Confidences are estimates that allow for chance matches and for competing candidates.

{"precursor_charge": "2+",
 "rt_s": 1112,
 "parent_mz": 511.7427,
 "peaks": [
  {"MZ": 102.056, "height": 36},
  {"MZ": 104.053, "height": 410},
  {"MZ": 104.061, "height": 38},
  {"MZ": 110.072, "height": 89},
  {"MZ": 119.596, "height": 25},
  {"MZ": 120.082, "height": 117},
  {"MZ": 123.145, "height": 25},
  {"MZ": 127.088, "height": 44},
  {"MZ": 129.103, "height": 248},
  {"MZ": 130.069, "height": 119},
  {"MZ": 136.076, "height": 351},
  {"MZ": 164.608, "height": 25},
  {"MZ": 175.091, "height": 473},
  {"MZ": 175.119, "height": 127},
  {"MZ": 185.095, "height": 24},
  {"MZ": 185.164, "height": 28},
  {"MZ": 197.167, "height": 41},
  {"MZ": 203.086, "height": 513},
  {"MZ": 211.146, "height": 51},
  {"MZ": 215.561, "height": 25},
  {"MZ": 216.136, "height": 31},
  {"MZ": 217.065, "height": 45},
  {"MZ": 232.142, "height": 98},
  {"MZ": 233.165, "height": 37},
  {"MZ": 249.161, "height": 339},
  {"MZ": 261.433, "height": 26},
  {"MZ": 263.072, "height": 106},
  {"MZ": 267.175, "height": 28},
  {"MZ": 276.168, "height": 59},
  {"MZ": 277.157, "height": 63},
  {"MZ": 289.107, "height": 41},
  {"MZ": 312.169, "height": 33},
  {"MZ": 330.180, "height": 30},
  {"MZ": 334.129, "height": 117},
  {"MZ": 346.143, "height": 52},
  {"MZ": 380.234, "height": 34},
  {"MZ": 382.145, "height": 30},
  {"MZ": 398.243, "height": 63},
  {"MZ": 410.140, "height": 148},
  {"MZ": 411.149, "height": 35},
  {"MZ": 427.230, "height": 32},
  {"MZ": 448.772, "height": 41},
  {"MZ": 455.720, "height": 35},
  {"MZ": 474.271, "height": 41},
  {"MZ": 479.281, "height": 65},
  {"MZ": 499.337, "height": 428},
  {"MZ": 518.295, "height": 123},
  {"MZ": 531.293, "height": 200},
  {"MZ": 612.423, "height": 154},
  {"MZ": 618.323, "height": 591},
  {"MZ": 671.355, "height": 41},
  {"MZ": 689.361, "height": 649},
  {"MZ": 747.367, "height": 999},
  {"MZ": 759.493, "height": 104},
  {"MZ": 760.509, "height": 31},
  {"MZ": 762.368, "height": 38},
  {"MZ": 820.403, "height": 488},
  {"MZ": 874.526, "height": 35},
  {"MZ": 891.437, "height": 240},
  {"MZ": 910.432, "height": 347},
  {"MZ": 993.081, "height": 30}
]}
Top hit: MAMASGLEGR (99%)
Molecular formula: C40H71N13O14S2; Monoisotopic mass: 1021.4685 Da; Precursor error: +2.3 ppm; Backbone bonds with an ion: 8 of 9; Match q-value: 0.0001; Neutral mass: 1021.471 Da; Order taken from the database: L7-E8
What each peak is: y1 175.12, y2 232.14, y4 474.27, y5 531.29, y6 618.32, y7 689.36, y8 820.40, y9 891.44, b2 203.09, b3 334.13, y7-18 671.36, a2 175.09, imm E 102.06, imm M 104.05
Looks chimeric with: M(ox)DFLPVKR, 2+, precursor 511.28. Ions: b2 263.07, b3 410.14, y4 499.34, y5 612.42, y6 759.49

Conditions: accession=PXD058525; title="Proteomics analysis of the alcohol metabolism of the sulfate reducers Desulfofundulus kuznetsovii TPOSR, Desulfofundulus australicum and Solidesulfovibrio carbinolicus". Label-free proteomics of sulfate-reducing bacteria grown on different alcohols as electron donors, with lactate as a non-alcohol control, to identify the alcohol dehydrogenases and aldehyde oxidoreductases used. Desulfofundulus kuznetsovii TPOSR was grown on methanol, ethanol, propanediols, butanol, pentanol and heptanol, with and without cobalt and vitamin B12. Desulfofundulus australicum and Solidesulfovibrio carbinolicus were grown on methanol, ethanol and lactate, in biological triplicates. Sample conditions: material: cells; genotype: wild type; treatment: electron donor: methanol; dose: 20 mM; medium: sulfate basal medium with cobalt and vitamin B12; time: mid-exponential phase. Enzyme used for proteolysis: trypsin. Peptides were fragmented with HCD and the spectra were recorded on Orbitrap Exploris 480.